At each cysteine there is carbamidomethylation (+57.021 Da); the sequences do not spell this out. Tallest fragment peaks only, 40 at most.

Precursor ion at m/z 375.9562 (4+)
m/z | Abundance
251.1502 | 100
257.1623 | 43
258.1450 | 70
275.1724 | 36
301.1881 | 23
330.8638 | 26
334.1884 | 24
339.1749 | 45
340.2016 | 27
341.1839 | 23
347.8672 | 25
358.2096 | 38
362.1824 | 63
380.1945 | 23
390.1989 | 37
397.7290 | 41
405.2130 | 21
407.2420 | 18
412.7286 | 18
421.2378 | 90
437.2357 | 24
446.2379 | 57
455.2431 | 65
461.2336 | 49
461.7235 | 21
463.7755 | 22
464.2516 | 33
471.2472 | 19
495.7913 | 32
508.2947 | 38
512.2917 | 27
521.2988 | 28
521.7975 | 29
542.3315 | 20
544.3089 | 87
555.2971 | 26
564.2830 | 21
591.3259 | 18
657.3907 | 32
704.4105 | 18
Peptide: ERAEAEKLLADQK [probable, 90%]
Formula: C63H109N19O23; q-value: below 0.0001; From protein: ATP synthase subunit b (atpF, Q1DF98); Position in protein: 63-75; Observed mass: 1499.796 Da
Ion assignments: 275.1724: y2; 390.1989: y3; 461.2336: y4; 508.2947: y9^2; 464.2516: b8^2; 257.1623: y2-H2O; 258.1450: y2-NH3; 463.7755: y8-H2O^2; 339.1749: b3-H2O; 455.2431: b8-H2O^2
Probable co-eluting peptide: HLEKPVHISVNPK (4+, m/z 375.22): 251.1502: b2; 358.2096: y3; 380.1945: b3; 544.3089: y5; 657.3907: y6; 704.4105: b6

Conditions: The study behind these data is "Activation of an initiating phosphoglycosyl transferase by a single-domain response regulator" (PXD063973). Species of origin: Myxococcus xanthus DK 1622. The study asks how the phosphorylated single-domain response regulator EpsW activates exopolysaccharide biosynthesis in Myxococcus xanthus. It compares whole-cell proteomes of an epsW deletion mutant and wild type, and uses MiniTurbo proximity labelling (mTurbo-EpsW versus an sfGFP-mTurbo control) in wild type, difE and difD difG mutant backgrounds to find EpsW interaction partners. Sample details: strain: DK1622 background; material: cells. The digestion used trypsin. Recorded with HCD fragmentation (instrument: Orbitrap Exploris 480).